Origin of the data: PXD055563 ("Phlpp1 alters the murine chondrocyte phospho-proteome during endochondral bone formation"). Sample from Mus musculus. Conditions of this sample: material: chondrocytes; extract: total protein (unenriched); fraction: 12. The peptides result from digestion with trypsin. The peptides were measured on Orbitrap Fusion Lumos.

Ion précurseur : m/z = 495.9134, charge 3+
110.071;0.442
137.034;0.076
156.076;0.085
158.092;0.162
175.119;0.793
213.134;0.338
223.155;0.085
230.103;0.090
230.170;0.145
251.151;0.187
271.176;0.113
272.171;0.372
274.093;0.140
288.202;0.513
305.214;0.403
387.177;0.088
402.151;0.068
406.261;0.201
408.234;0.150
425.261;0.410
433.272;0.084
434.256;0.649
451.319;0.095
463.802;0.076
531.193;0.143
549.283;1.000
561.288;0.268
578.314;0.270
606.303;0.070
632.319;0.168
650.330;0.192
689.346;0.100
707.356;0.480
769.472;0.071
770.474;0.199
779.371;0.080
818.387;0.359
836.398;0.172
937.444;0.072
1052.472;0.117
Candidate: (+304.21)-EDTEEH(+15.99)HLR, probability 90%
Modifications: a TMTpro tag on the N-terminus and oxidation on H6
Calculated mass: 1484.7180 Da
Bonds covered: 8 of 8
Residues whose order the peaks leave open: none
Annotation: 110.071 -> imm H; 158.092 -> y(1)-NH3; 175.119 -> y(1); 213.134 -> y(3)²⁺; 223.155 -> HL-CO internal; 251.151 -> HL internal; 271.176 -> y(2)-NH3; 288.202 -> y(2); 305.214 -> cleaved tag; 406.261 -> a(1); 408.234 -> y(3)-NH3; 425.261 -> y(3); 434.256 -> b(1); 549.283 -> b(2); 561.288 -> y(4)-NH3; 578.314 -> y(4); 632.319 -> b(3)-H2O; 650.330 -> b(3); 689.346 -> y(5)-H2O; 707.356 -> y(5); 779.371 -> b(4); 818.387 -> y(6)-H2O; 836.398 -> y(6); 937.444 -> y(7); 1052.472 -> y(8)